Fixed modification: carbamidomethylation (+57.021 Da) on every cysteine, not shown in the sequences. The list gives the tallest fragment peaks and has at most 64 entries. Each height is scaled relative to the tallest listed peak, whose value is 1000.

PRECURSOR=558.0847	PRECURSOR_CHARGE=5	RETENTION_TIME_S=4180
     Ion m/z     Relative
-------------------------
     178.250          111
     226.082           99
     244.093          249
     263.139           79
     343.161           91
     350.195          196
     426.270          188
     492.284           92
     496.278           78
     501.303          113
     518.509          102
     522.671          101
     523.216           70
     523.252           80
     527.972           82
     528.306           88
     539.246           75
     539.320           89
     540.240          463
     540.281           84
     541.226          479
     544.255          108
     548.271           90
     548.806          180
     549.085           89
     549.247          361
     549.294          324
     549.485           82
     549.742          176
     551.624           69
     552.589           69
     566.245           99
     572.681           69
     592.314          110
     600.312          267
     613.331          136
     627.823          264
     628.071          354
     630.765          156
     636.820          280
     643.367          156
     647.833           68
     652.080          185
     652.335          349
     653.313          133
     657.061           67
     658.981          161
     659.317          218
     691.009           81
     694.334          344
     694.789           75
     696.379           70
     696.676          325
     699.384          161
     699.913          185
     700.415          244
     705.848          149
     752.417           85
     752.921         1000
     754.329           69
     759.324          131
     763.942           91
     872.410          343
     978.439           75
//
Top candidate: HQDSEHQPTAEQLFKPTLVAHLPY (0.90)
Calculated mass: 2785.3824 Da; Bond coverage: 7 of 23; Protein: RCC1-like domain-containing protein (CHLRE_12g498450v5, A8JGJ7); Position in protein: 301-324; Protein's organism: Chlamydomonas reinhardtii; Neutral mass: 2785.387 Da
Ions assigned: 226.082 is b4-17(2+) | 350.195 is y6(2+) | 566.245 is b10(2+) | 600.312 is y5 | 630.765 is b11(2+) | 643.367 is y11(2+) | 658.981 is b17(3+) | 659.317 is b17(3+)+i | 694.789 is b12(2+) | 696.676 is b18(3+) | 699.384 is y6 | 699.913 is y12(2+) | 700.415 is y12(2+)+i | 763.942 is y13(2+)

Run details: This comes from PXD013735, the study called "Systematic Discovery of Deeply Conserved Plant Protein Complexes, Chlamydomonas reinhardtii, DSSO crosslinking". Biological source: Chlamydomonas reinhardtii. Proteins were cut into peptides with chymotrypsin. Precursors were fragmented using CID; instrument: Orbitrap Fusion Lumos.